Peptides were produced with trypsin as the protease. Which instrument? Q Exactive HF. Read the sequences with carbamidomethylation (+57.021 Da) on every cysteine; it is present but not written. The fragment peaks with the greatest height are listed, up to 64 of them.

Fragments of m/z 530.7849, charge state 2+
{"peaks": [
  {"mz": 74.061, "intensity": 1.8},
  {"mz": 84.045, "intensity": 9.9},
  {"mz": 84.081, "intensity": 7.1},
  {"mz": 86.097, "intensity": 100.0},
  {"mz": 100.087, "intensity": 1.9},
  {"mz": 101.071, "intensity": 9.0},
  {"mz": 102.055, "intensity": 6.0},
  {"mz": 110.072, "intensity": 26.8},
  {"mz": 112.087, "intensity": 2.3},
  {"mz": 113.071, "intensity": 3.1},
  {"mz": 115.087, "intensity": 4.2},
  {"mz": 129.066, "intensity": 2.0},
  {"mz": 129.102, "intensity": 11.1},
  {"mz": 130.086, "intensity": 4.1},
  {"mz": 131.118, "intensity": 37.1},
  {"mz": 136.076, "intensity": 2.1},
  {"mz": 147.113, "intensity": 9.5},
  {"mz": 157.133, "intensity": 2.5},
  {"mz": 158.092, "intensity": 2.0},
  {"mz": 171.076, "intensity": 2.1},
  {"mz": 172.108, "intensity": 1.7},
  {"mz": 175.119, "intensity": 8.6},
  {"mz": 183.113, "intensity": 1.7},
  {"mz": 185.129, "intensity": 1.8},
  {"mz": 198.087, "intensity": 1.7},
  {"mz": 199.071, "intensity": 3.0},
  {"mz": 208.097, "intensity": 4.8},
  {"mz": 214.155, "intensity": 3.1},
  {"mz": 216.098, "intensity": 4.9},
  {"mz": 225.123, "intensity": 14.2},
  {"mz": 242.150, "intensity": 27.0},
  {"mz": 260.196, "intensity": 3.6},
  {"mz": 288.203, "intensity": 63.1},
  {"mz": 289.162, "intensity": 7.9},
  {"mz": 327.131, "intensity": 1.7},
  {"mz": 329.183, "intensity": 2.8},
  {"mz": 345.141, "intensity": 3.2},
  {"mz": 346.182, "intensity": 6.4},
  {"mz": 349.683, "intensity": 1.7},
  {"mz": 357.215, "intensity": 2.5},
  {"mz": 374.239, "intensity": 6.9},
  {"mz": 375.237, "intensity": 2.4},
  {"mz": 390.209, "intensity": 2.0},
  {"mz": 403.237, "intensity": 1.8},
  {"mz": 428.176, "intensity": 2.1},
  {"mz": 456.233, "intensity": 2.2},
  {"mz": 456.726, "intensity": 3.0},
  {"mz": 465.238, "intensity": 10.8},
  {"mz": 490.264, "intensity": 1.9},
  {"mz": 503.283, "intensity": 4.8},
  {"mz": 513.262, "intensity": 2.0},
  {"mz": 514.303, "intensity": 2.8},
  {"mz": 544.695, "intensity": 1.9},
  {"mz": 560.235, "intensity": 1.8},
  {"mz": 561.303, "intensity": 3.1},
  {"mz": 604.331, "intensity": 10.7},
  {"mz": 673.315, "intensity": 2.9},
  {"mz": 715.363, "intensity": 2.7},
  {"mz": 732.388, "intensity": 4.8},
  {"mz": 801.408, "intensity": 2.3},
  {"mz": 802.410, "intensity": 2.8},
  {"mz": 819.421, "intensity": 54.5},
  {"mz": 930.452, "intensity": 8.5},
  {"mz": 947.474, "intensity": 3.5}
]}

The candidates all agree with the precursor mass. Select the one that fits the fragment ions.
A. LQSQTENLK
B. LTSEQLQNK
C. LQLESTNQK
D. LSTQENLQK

LQSQTENLK (A). For the b and y ions, the match counts are 10 for A, 2 for B, 5 for C and 3 for D.

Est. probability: 0.99
Assigned peaks:
y1 +K: 147.113
y2 +L: 260.196
y3 +N: 374.239
y4 +E: 503.283
y5 +T: 604.331
y6 +Q: 732.388
y7 +S: 819.421
y8 +Q: 947.474
b2 +LQ: 242.150
b3 +S: 329.183
y1-18: 129.102
y1-17: 130.086
y3-17: 357.215
y6-17: 715.363
y7-18: 801.408
y8-17: 930.452
y8-18^2: 465.238
b2-17: 225.123
a2: 214.155
int. QS-18: 198.087
int. QS: 216.098
int. TEN-18: 327.131
int. TEN: 345.141
imm T: 74.061
imm E-18: 84.045
imm K-17: 84.081
imm L/I: 86.097
imm Q: 101.071
imm E: 102.055